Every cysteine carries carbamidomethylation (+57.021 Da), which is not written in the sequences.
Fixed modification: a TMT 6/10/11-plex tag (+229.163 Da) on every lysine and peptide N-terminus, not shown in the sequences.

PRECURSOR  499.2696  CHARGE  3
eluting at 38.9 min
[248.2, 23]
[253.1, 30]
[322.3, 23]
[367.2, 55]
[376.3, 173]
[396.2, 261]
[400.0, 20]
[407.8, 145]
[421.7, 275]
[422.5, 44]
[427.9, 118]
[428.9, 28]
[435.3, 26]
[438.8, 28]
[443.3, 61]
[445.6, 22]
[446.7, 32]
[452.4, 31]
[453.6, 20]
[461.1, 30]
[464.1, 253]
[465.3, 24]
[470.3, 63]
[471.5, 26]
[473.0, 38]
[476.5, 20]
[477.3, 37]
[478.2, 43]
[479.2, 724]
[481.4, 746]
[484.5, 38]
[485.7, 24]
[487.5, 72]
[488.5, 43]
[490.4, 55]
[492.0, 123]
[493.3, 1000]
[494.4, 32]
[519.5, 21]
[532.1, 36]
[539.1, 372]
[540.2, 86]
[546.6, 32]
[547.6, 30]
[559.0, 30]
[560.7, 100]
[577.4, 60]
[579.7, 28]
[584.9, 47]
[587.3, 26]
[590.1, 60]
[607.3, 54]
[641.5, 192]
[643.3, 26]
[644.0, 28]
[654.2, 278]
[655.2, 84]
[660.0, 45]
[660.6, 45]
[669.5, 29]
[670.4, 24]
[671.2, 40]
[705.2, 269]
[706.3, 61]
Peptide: NVFDHDYK, probability 99%
Mods: only the fixed ones | Elemental formula: C63[13C]8H104N14[15N]2O19 | Calculated monoisotopic mass: 1494.7873 Da | Precursor error: -0.2 ppm | Organism: Mus musculus | Observed mass: 1494.787 Da | Residues whose order the peaks leave open: N1-V2, F3-D4
Marked peaks:
[248.2, 23] ?
[253.1, 30] ?
[322.3, 23] ?
[367.2, 55] ?
[376.3, 173] y1+
[396.2, 261] y4++
[400.0, 20] ?
[407.8, 145] ?
[421.7, 275] b5++
[422.5, 44] ?
[427.9, 118] ?
[428.9, 28] ?
[435.3, 26] ?
[438.8, 28] ?
[443.3, 61] b2+
[445.6, 22] ?
[446.7, 32] ?
[452.4, 31] ?
[453.6, 20] ?
[461.1, 30] ?
[464.1, 253] ?
[465.3, 24] ?
[470.3, 63] ?
[471.5, 26] ?
[473.0, 38] ?
[476.5, 20] ?
[477.3, 37] ?
[478.2, 43] ?
[479.2, 724] b6++
[481.4, 746] ?
[484.5, 38] ?
[485.7, 24] ?
[487.5, 72] ?
[488.5, 43] ?
[490.4, 55] ?
[492.0, 123] ?
[493.3, 1000] precursor-H2O+++
[494.4, 32] ?
[519.5, 21] ?
[532.1, 36] ?
[539.1, 372] y2+
[540.2, 86] y2+ isotope
[546.6, 32] ?
[547.6, 30] ?
[559.0, 30] ?
[560.7, 100] b7++
[577.4, 60] ?
[579.7, 28] ?
[584.9, 47] ?
[587.3, 26] ?
[590.1, 60] ?
[607.3, 54] ?
[641.5, 192] ?
[643.3, 26] ?
[644.0, 28] ?
[654.2, 278] y3+
[655.2, 84] y3+ isotope
[660.0, 45] ?
[660.6, 45] ?
[669.5, 29] ?
[670.4, 24] ?
[671.2, 40] ?
[705.2, 269] b4+
[706.3, 61] b4+ isotope

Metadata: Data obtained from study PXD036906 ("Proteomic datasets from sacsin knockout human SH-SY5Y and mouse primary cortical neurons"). This sample is of Mus musculus origin. Proteins were cut into peptides with trypsin. Dissociation method: CID. Low-resolution MS/MS; allow 0.5 m/z on fragment masses.